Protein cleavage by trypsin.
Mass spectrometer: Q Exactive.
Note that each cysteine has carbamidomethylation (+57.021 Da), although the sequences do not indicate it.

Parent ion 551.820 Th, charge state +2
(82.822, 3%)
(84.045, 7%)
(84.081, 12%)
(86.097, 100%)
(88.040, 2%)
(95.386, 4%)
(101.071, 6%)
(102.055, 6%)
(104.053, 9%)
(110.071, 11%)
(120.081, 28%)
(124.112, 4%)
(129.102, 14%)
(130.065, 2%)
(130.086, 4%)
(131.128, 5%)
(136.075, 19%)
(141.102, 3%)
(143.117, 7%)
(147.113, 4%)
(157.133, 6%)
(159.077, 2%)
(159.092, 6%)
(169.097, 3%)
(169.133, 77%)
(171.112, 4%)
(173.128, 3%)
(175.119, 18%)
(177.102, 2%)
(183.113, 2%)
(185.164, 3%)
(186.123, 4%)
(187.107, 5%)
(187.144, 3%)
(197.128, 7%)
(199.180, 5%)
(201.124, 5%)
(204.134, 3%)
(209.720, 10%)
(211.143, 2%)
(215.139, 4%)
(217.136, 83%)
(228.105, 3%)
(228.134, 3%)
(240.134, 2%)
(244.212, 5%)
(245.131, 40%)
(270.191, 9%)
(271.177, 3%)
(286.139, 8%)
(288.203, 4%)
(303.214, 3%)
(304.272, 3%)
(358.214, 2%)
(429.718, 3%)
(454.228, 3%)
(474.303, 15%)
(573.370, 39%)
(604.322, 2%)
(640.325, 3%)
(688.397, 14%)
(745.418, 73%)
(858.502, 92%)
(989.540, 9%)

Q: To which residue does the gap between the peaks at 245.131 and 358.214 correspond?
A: It works out to 113.083, which fits leucine or isoleucine (L/I) (residue mass 113.084).

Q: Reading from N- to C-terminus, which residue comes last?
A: The residue is arginine (R).

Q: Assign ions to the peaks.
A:
ion	m/z
y1 +R	175.119
y2 +L	288.203
y4 +SV	474.303
y5 +V	573.370
y6 +D	688.397
y7 +G	745.418
y8 +L	858.502
y9 +M	989.540
b2 +LM	245.131
b3 +L	358.214
y2-H2O	270.191
y2-NH3	271.177
a2	217.136
int LG-CO	143.117
int VS-H2O	169.097
int LG	171.112
int VS	187.107
int LGD	286.139
imm. L/I	86.097
imm. D	88.040
imm. M	104.053

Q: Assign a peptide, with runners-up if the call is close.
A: LMLGDVSVLR
Match probability: 99%

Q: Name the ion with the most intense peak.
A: Peak m/z 86.097 -> imm. L/I: the immonium ion of leucine or isoleucine.

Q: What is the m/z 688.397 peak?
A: m/z: 688.397 | Ion: y6 | Description: the last 6 residues (DVSVLR), charge 1+

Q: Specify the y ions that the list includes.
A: y1, y2, y4, y5, y6, y7, y8 and y9.

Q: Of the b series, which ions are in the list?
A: b2 and b3.